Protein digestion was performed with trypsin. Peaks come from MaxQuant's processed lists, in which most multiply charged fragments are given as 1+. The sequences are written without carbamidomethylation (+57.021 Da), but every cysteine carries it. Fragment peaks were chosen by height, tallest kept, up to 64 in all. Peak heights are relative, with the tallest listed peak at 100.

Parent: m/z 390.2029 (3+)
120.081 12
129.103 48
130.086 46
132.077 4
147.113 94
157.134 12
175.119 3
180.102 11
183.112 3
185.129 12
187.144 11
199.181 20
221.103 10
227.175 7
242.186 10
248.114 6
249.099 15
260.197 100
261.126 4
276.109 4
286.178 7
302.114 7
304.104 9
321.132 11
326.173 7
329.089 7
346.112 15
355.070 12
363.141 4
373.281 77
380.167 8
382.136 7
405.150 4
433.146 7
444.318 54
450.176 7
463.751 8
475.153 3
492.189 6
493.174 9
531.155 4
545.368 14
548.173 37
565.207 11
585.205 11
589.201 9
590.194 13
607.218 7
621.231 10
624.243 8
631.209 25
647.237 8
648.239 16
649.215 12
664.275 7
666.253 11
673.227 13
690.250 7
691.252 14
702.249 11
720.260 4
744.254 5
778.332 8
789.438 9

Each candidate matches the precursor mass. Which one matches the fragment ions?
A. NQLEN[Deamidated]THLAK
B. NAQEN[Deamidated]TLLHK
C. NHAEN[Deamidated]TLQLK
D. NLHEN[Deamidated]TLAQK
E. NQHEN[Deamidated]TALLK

E fits best.

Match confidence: fairly confident, 95%
Labelled peaks:
* 260.197 = y2
* 147.113 = y1
* 373.281 = y3
* 444.318 = y4
* 129.103 = y1-H2O
* 130.086 = y1-NH3
* 199.181 = LL-CO internal
* 545.368 = y5
* 157.134 = AL-CO internal
* 185.129 = AL internal
* 187.144 = y3^2
* 242.186 = y2-H2O
* 304.104 = b5-NH3^2
* 789.438 = y7
* 463.751 = y8^2
* 380.167 = b3
* 624.243 = b5
* 286.178 = TAL internal
* 607.218 = b5-NH3
* 382.136 = HEN[Deamidated] internal
* 227.175 = LL internal
* 492.189 = b4-NH3
* 363.141 = b6^2